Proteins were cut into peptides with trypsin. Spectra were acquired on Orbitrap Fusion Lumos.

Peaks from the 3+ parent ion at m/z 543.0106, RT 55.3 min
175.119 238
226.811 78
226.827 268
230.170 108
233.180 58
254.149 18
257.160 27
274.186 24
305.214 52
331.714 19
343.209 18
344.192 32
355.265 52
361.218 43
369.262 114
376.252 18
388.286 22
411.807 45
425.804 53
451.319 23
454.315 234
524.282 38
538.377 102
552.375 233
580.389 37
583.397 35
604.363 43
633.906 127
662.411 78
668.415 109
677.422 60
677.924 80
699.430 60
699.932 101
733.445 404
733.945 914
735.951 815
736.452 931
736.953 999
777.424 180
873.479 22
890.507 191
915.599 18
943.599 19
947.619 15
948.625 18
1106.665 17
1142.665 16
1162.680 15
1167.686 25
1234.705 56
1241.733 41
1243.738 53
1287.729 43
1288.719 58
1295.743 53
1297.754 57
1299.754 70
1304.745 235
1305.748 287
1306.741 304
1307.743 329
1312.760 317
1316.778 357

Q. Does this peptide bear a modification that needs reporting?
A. Yes, the peptide is modified: a TMTpro tag on the N-terminus and a TMTpro tag on K1.

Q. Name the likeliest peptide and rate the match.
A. [TMTpro]-K[TMTpro]LGPVYSVR [99%]

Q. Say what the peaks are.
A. 175.119 [y1], 454.315 [b3^2], 552.375 [b5^2], 890.507 [y8], 777.424 [y7], 633.906 [b6^2], 369.262 [b1^2], 668.415 [b7-H2O^2], 677.924 [b7^2+i], 677.422 [b7^2], 425.804 [b2^2], 305.214 [tag ion], 361.218 [y3], 524.282 [y4], 344.192 [y3-NH3], 257.160 [y2-NH3], 274.186 [y2], 873.479 [y8-NH3], 343.209 [y3-H2O]

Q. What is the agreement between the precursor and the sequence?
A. We calculate m/z 543.0111, so the error is -0.9 ppm.